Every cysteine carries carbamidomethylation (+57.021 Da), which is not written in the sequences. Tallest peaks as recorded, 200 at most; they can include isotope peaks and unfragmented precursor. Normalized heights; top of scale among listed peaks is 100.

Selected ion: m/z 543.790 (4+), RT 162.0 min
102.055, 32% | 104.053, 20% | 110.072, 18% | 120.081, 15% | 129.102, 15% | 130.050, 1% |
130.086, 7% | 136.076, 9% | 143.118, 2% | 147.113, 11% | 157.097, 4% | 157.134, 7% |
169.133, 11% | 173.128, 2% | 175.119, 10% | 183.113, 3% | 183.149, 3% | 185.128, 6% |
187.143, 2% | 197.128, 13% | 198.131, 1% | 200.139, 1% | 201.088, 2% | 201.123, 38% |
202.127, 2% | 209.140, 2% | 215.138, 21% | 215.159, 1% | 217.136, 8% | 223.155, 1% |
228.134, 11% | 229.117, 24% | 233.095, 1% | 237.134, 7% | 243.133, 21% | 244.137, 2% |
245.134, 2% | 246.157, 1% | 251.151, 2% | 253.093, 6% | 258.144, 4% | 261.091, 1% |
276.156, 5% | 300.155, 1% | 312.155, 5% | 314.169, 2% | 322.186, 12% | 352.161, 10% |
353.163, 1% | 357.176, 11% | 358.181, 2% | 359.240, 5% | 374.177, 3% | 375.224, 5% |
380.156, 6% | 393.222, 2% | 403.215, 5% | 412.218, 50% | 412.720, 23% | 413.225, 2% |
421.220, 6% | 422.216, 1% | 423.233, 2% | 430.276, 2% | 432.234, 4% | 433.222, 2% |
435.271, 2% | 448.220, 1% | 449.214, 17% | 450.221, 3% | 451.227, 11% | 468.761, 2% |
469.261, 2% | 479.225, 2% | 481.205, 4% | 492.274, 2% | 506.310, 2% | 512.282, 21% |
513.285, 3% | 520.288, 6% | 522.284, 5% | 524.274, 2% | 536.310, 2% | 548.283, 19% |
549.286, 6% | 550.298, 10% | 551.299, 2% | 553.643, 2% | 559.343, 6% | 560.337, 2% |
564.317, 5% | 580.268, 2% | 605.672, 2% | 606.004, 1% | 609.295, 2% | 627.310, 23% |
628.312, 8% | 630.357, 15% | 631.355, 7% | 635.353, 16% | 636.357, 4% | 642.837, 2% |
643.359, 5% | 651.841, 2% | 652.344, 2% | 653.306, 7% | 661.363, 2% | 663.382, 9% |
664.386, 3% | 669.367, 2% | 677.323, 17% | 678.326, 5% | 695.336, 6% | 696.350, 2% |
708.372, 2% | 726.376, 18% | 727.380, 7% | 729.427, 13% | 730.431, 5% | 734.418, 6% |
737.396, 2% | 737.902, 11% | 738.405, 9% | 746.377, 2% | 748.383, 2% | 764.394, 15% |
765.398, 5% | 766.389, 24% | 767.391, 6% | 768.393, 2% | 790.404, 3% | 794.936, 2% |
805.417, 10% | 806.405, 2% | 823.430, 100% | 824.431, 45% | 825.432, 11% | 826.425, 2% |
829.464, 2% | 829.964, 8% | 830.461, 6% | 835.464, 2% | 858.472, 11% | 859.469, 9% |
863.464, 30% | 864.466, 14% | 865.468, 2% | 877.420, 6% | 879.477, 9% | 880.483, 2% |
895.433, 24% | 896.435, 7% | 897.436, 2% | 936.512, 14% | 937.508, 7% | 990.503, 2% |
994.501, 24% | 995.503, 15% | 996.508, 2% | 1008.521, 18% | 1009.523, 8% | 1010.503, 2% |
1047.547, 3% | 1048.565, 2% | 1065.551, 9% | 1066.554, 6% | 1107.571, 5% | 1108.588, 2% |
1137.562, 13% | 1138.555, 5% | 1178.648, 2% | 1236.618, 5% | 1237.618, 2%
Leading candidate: VEIAHIAEMIELPVDHVEK
Posterior probability: 0.99
Other candidates: none in contention
PTMs: none | Elemental formula: C97H158N24O30S | Calculated mass: 2171.1296 Da | Share of listed intensity explained: 67% | Bond coverage: 15 of 18 | Neutral mass: 2171.131 Da
Assignments: y7 (823.430) | y7^2+ (412.218) | y7 iso1 (824.431) | a2 (201.123) | Imm-E (102.055) | b8 (863.464) | b9 (994.501) | b2 (229.117) | y5 (627.310) | y7^2+ iso1 (412.720) | int. EI (243.133) | y4 (512.282) | int. EI-CO (215.138) | Imm-M (104.053) | int. PVDHV (548.283) | Imm-H (110.072) | y6 (726.376) | int. PVDH (449.214) | int. PVDHVE (677.323) | y1-H2O (129.102) | b9 iso1 (995.503) | b8 iso1 (864.466) | y8 (936.512) | int. PV (197.128) | int. IAH (322.186) | int. PV-CO (169.133) | int. EIAH (451.227) | y7 iso2 (825.432) | y1 (147.113) | b5 (550.298) | y7-H2O (805.417) | int. VDH (352.161) | y9 (1065.551) | b6 (663.382) | int. MI-CO (217.136) | y5 iso1 (628.312) | int. HV (237.134) | y6 iso1 (727.380) | y1-NH3 (130.086) | int. IA-CO (157.134) | y8 iso1 (937.508) | b7 (734.418) | int. DH (253.093) | y9 iso1 (1066.554) | int. PVDHV iso1 (549.286) | int. IA (185.128) | y2 (276.156) | int. PVDHVE iso1 (678.326) | y3 (375.224) | int. PVD (312.155) | b11 (1236.618) | y7-H2O^2+ (403.215) | int. DHVE (481.205) | b8^2+ (432.234) | y2-H2O (258.144) | int. EMI (374.177) | y4 iso1 (513.285) | int. PVDH iso1 (450.221) | b6 iso1 (664.386) | y9-H2O (1047.547) | y13-H2O^2+ (746.377) | y7^2+ iso2 (413.225) | int. EIA (314.169) | b9 iso2 (996.508) | int. EI iso1 (244.137) | int. HI (251.151) | a2 iso1 (202.127) | y10 (1178.648) | int. IAHI (435.271) | int. AE (201.088) | int. HV-CO (209.140) | int. MI (245.134) | a8 (835.464) | b8 iso2 (865.468) | b8-H2O^2+ (423.233) | b5 iso1 (551.299) | y6-H2O (708.372) | y7-NH3 (806.405) | y8^2+ (468.761) | int. AHIA (393.222) | b11 iso1 (1237.618) | y9-H2O^2+ (524.274) | y5-H2O (609.295) | int. VDH iso1 (353.163) | int. EM-CO (233.095) | int. HI-CO (223.155) | int. PV iso1 (198.131) | int. EM (261.091)

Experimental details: Digestion enzyme: trypsin. Instrument used: Q Exactive.